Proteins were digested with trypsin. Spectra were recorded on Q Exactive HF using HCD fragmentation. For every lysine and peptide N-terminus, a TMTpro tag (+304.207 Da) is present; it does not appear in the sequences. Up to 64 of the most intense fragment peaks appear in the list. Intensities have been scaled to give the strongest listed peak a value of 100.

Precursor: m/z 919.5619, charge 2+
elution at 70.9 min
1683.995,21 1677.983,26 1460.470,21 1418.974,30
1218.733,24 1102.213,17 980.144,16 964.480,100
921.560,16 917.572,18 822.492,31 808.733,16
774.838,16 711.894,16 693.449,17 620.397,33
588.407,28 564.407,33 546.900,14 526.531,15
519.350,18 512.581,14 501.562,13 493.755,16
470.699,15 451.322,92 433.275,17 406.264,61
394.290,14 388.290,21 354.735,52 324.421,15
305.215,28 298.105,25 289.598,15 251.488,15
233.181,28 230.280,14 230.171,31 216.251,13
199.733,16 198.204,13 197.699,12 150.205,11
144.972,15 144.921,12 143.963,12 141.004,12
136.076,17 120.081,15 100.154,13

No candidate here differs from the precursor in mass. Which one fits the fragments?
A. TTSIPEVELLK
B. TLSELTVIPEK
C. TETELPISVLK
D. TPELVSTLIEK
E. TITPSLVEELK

Candidate E, TITPSLVEELK. Totals of matched b and y ions: 3 for A, 3 for B, 3 for C, 3 for D and 10 for E.

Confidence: 0.99
Peaks accounted for: y1 451.322, y2 564.407, y3 693.449, y4 822.492, y5 921.560, y8 1218.733, b1 406.264, b2 519.350, b3 620.397, b6 917.572, intact tag 305.215